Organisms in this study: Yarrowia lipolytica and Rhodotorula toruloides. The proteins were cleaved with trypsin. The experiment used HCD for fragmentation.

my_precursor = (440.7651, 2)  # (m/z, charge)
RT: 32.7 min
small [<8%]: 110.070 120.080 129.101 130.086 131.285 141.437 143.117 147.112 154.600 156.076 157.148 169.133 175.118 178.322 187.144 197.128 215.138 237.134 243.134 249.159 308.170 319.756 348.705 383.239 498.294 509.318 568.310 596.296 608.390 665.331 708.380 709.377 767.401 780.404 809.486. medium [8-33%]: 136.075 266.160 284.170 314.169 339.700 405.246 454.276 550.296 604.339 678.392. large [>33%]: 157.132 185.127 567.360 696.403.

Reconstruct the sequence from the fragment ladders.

A precursor at m/z 440.7651 with charge 2+ means a neutral mass of 879.516 Da.

The y series goes from the C-terminus, and its starting value is water plus a proton (19.018):
y1 147.112: +128.094 = K
y2 284.170: +137.058 = H
y3 383.239: +99.069 = V
y4 454.276: +71.037 = A
y5 567.360: +113.084 = L/I
y6 696.403: +129.043 = E
y7 809.486: +113.083 = L/I
Step from the final y ion to the whole peptide (MH+): 71.04 = A

The b-ion series, read from the N-terminus, with a start of 1.007 (one proton):
b2 185.127: +184.120 = a gap that fits A + L/I (order open)
b3 314.169: +129.042 = E
b5 498.294: +184.125 = a gap that fits A + L/I (order open)
Last b -> MH+ - H2O (whole peptide): 364.22 = a gap, not read here

The matched peptide is ALEIAVHK, calculated mass 879.518 Da. These steps cannot tell L from I.

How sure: 99%
Peak labels: 110.070 imm(H), 129.101 y1-H2O, 130.086 y1-NH3, 147.112 y1, 157.132 a2, 185.127 b2, 215.138 internal-LE-CO, 237.134 internal-VH, 243.134 internal-LE, 266.160 y2-H2O, 284.170 y2, 308.170 internal-AVH, 314.169 b3, 339.700 y6-H2O++, 348.705 y6++, 383.239 y3, 405.246 y7++, 454.276 y4, 498.294 b5, 567.360 y5, 678.392 y6-H2O, 696.403 y6, 809.486 y7